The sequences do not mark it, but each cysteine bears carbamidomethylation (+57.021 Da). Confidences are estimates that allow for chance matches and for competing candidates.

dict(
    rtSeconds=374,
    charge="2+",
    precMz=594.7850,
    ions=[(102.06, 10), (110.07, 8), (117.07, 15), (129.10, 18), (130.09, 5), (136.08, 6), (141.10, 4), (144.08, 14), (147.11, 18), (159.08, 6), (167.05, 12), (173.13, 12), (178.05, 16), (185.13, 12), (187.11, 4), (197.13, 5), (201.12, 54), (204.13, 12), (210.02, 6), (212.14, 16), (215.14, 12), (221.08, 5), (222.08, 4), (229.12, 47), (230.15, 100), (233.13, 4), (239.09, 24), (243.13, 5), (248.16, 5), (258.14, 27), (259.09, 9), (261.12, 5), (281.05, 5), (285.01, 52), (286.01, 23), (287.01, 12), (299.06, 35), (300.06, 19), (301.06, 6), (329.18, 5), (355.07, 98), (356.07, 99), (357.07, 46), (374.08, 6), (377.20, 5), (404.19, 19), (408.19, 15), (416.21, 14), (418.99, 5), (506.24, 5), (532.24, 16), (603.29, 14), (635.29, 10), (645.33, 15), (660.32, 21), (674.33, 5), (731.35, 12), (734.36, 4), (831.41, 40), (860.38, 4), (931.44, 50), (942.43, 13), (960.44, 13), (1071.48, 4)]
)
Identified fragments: 147.11 y1; 248.16 y2; 377.20 y3; 506.24 y4; 635.29 y5; 734.36 y6; 831.41 y7; 416.21 y7 2+; 960.44 y8; 229.12 b2; 129.10 y1-H2O; 130.09 y1-NH3; 230.15 y2-H2O; 942.43 y8-H2O; 1071.48 y9-H2O; 201.12 a2; 102.06 immonium E
Peptide: VEEPVQ(+0.98)EETK
Confidence in the match: strong, 85%
Could also be: VEEPVTEEEK - very weak, 10%
More than one sequence is compatible with the scan.
Modifications: deamidation on Q6; Elemental formula: C50H81N11O22; Calculated monoisotopic mass: 1187.5558 Da; Share of listed intensity explained: 31%; Neutral mass: 1187.555 Da; Residues whose order the peaks leave open: V1-E2

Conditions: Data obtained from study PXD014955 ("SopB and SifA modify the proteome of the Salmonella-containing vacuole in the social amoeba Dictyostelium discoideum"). Species listed for the study: Dictyostelium discoideum and Salmonella enterica subsp. enterica serovar Typhimurium str. 14028S. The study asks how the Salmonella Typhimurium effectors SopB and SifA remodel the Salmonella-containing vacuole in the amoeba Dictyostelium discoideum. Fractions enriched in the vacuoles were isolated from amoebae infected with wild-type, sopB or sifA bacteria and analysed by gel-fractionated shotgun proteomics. The sample: fraction: gel slice 3. Enzyme: trypsin. Run on Q Exactive, fragmented with HCD.